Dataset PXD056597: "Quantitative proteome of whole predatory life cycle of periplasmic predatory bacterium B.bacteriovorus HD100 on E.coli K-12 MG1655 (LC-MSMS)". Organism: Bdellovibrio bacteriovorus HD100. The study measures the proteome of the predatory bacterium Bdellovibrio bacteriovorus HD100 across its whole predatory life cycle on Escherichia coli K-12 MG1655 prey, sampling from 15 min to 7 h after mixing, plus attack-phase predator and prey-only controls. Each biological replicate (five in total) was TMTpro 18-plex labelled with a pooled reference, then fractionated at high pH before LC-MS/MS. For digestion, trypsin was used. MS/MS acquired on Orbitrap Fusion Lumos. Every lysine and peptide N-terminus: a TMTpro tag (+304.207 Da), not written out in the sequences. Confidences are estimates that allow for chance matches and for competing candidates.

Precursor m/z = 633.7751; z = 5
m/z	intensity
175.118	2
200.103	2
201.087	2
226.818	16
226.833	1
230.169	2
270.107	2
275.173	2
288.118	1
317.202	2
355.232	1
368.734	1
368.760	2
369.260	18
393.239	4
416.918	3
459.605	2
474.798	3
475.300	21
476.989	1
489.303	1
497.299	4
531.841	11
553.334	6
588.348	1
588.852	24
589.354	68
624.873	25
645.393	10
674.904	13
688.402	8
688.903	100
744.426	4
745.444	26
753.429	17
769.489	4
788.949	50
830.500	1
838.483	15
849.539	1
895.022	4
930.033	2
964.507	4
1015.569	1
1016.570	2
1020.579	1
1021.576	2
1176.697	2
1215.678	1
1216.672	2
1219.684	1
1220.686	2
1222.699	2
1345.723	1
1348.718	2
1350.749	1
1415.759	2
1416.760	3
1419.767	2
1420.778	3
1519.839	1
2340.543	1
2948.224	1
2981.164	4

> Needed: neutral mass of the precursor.
3163.839 Da [(m/z − 1.00728) × 5].

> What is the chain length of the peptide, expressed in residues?
Number of residues: 20.

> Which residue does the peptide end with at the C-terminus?
Residue: arginine (R).

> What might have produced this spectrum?
KPDLDAQLVAESIAQQLEKR
Posterior probability: 99%

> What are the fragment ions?
175.12 is y1, 200.10 is internal AQ, 201.09 is internal AE, 270.11 is internal AES-H2O, 288.12 is internal AES, 368.73 is y3++, 369.26 is b1++, 459.61 is y9+++, 475.30 is b3++, 489.30 is y5++, 531.84 is b4++, 553.33 is y6++, 588.85 is y7++, 589.35 is b5++, 624.87 is b6++, 645.39 is y8++, 688.90 is b7++, 744.43 is y10-H2O++, 745.44 is b8++, 753.43 is y10++, 788.95 is y11++, 830.50 is b10++, 838.48 is y12++, 849.54 is y4, 895.02 is b11++, 1176.70 is y7